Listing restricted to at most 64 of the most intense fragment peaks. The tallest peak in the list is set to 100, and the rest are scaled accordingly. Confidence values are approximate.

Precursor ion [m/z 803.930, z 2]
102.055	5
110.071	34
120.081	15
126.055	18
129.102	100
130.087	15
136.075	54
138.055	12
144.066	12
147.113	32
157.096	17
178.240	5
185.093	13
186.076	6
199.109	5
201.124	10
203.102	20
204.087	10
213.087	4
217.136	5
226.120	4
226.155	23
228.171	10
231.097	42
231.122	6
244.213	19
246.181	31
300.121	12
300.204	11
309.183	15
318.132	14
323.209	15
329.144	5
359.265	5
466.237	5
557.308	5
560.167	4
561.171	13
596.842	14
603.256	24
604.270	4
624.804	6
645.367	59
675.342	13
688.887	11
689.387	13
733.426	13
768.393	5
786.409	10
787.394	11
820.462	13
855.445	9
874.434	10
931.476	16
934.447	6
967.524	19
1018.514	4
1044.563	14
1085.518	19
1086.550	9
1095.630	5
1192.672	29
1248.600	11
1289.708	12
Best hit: TESPPKFSPNYIVK (prob. 0.99)
Modified residues: none
Cleavages seen: 11 of 13
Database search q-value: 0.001
Species: Diaphorina citri
Precursor neutral mass: 1605.845 Da
Order taken from the database: T1-E2, P9-N10
Fragment ions: 129.102 y1-H2O | 645.367 y11^2+ | 136.075 immonium Y | 231.097 b2 | 147.113 y1 | 246.181 y2 | 1192.672 y10 | 226.155 int(PK) | 203.102 a2 | 1085.518 b10 | 967.524 y8 | 157.096 int(SP-CO) | 323.209 int(PPK) | 120.081 immonium F | 130.087 y1-NH3 | 318.132 b3 | 596.842 y10^2+ | 733.426 y6 | 689.387 y12^2+ iso1 | 820.462 y7 | 185.093 int(SP) | 300.121 b3-H2O | 1289.708 y11 | 688.887 y12^2+ | 1248.600 b11 | 787.394 b7 | 874.434 b8 | 228.171 y2-H2O | 624.804 b11^2+ | 102.055 immonium E | 557.308 int(PPKFS) | 359.265 y3 | 1095.630 y9 | 213.087 b2-H2O

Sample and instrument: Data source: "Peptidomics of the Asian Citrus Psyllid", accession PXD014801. The sample originates from Diaphorina citri. No protease was added before measurement. Run on Orbitrap Fusion Lumos.